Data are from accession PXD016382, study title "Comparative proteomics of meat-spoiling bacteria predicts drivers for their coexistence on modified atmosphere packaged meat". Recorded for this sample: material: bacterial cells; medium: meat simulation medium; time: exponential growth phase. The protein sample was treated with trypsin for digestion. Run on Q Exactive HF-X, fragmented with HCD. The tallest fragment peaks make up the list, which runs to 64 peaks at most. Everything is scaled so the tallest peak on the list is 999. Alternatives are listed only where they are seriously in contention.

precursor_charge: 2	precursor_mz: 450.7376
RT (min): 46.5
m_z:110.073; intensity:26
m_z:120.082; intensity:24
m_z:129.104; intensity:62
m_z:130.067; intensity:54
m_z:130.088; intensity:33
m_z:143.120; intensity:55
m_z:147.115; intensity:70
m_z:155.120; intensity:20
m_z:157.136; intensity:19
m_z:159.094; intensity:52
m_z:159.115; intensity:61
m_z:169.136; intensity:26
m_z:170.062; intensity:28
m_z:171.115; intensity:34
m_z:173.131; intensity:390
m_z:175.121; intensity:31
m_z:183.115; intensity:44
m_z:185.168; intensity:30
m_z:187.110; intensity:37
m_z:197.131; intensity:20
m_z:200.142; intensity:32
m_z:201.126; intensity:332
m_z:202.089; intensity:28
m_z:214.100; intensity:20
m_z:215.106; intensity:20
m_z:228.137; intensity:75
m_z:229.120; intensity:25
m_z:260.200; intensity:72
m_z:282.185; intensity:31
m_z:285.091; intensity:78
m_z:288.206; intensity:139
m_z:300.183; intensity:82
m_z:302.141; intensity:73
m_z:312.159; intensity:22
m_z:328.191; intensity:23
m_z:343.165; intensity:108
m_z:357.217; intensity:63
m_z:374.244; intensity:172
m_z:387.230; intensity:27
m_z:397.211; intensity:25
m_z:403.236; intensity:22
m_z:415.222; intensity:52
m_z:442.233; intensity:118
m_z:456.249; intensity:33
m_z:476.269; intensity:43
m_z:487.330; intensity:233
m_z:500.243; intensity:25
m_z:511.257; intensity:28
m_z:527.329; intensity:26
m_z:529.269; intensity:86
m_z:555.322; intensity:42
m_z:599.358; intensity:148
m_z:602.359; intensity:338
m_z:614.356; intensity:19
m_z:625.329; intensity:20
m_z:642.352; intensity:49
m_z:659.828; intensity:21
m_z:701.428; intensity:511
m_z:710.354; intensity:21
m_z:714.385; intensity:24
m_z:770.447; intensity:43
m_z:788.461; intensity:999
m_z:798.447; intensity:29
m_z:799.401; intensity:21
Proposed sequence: WDPVDIR
Conf.: 90%
Modifications: none
Mass error: +11.7 ppm
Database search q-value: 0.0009
Measured neutral mass: 899.461 Da
Peak assignments:
159.094 → immonium W
175.121 → y1
288.206 → y2
300.183 → y5^2+
403.236 → y3
599.358 → y5
714.385 → y6
Probably co-isolated: ISVDINIK/2 at m/z 451.28, with y1 147.115, b2 201.126, y2 260.200, y3 374.244, b4 415.222, y4 487.330, y5 602.359, b6 642.352, y6 701.428, y7 788.461